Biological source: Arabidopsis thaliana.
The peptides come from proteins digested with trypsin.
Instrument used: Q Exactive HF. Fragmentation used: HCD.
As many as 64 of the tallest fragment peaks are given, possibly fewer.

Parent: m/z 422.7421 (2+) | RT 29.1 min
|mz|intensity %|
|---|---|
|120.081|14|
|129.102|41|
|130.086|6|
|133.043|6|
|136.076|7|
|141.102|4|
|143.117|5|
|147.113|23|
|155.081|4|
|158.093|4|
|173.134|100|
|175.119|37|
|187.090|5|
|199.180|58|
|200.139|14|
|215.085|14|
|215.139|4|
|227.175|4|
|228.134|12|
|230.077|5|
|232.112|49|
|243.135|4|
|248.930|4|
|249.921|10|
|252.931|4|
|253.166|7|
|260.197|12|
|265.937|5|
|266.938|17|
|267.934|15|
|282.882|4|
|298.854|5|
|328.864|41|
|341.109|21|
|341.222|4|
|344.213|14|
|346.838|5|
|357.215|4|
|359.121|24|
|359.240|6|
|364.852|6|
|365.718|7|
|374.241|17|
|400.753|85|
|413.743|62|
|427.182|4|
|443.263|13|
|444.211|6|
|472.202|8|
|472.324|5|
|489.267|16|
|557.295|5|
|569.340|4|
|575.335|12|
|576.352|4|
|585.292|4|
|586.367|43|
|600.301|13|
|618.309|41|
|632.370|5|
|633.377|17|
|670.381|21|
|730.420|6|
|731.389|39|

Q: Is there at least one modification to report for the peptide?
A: Nope.

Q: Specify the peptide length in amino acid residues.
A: Its length is 7 residues.

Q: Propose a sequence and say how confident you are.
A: ILEDNLK 99%

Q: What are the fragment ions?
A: a2 199.180 | y5 618.309 | y1-H2O 129.102 | y6 731.389 | internal EDN 359.121 | y1 147.113 | internal EDN-H2O 341.109 | y3 374.241 | y4 489.267 | y5-H2O 600.301 | y2 260.197 | internal LEDN 472.202 | y1-NH3 130.086 | a5 557.295 | y3-NH3 357.215 | b2 227.175 | b5 585.292

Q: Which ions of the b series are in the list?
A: b2 and b5.